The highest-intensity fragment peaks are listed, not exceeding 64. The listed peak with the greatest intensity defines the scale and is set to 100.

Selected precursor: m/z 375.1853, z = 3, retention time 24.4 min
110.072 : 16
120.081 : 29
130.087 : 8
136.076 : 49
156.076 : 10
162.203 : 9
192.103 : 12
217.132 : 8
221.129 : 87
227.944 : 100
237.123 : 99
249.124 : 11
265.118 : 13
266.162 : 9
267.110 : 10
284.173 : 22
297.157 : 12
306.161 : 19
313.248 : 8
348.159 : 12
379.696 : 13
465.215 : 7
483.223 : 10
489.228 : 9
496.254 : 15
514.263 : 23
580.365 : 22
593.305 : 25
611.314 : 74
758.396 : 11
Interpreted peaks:
  284.173 y2
  514.263 y4
  611.314 y5
  306.161 y5²⁺
  379.696 y6²⁺
  265.118 b2
  489.228 b8²⁺
  130.087 y1-NH3
  266.162 y2-H2O
  496.254 y4-H2O
  249.124 y4-NH3²⁺
  593.305 y5-H2O
  297.157 y5-H2O²⁺
  348.159 b3-H2O
  237.123 a2
  267.110 internal EH
  110.072 immonium H
  120.081 immonium F
  136.076 immonium Y
Putative peptide: TYTFPTEHK (0.99)
Mods: none; Molecular formula: C52H74N12O16; Calculated monoisotopic mass: 1122.5346 Da; Precursor error: -0.4 ppm; Cleavages seen: 6 of 8; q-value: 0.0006; Measured neutral mass: 1122.534 Da; Order taken from the database: T1-Y2, T6-E7

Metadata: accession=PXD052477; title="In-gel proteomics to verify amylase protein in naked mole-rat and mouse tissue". Organisms in this study: Mus musculus and Heterocephalus glaber. The sample: extract: in-gel tryptic digest. Protein cleavage by trypsin. How were the spectra acquired? On Orbitrap Exploris 480, using HCD.